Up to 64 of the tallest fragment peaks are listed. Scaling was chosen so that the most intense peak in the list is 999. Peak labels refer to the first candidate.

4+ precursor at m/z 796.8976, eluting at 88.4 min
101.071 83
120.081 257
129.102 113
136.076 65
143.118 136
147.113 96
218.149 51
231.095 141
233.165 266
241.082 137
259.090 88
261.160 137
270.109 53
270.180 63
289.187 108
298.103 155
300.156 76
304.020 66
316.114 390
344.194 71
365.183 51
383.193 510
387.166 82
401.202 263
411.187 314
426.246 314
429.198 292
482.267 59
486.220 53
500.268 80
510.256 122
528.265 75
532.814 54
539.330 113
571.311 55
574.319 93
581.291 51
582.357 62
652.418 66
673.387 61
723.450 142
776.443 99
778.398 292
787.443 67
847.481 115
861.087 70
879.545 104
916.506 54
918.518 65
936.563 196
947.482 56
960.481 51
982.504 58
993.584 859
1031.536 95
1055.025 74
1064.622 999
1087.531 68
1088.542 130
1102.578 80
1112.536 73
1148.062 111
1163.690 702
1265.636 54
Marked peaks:
- a2, 233.165
- F immonium, 120.081
- b2, 261.160
- y1-H2O, 129.102
- y22²⁺, 1148.062
- y1, 147.113
- y9, 1031.536
- y5, 574.319
- Q immonium, 101.071
- y10, 1102.578
- y4-NH3, 500.268
- y20²⁺, 1055.025
- y21²⁺, 1112.536
- b3-H2O, 344.194
- y25³⁺, 861.087
- Y immonium, 136.076
- y6, 673.387
- y18²⁺, 947.482
- y11, 1265.636
- y8, 916.506
Peptide call: LFTELSAQADSQGDKVSAAYADDKVGELQK - 90%
Mods: none | Chemical formula: C137H218N36O51 | Calculated mass: 3183.5572 Da | Bond coverage: 13 of 29 | Organism: Helicobacter cinaedi | Neutral mass: 3183.561 Da | Order not shown by the fragments: L1-F2, T3-L5, S6-Q8, S11-Q12, G13-A19, D23-K24, G26-Q29

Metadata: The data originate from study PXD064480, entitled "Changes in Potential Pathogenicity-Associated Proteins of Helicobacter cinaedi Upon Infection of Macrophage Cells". Sample species: Helicobacter cinaedi CCUG 18818 = ATCC BAA-847. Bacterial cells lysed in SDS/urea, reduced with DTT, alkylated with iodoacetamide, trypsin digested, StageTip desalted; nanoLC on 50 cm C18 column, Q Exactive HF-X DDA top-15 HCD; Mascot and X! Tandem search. The digesting enzyme was trypsin.